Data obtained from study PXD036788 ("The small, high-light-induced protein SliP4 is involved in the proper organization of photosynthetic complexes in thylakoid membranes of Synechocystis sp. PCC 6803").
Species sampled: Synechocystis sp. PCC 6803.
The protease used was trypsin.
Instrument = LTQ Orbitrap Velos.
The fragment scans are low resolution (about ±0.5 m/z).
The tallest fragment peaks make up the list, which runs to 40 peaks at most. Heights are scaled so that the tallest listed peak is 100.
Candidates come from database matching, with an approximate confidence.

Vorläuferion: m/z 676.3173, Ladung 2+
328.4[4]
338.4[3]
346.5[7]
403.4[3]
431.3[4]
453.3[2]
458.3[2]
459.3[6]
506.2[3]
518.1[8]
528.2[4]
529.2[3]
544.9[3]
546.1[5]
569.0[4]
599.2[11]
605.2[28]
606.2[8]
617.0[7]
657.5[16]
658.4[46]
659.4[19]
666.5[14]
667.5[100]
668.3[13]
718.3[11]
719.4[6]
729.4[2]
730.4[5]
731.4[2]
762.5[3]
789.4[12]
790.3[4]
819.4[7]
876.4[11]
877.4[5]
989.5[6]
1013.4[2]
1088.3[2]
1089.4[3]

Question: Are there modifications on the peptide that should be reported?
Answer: Yes, it has oxidation on M3.

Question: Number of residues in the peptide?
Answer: It has 12 residues.

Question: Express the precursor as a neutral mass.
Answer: By the relation M = (m/z − 1.00728) × 2, M is 1350.620 Da.

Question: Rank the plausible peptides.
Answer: QSM[Oxidation]LSALSDNNR
Est. probability: 0.99

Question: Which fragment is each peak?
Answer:
518.1 y4
605.2 y5
718.3 y6
789.4 y7
876.4 y8
989.5 y9
458.3 b4-H2O
459.3 b4-NH3
546.1 b5-NH3
729.4 b7-H2O
730.4 b7-NH3
667.5 precursor-H2O²⁺
606.2 y5+i
731.4 b7-NH3+i
790.3 y7+i
877.4 y8+i

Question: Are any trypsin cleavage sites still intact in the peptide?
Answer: There are none.

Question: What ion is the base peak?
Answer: m/z 667.5 is precursor-H2O²⁺: the whole peptide after loss of water.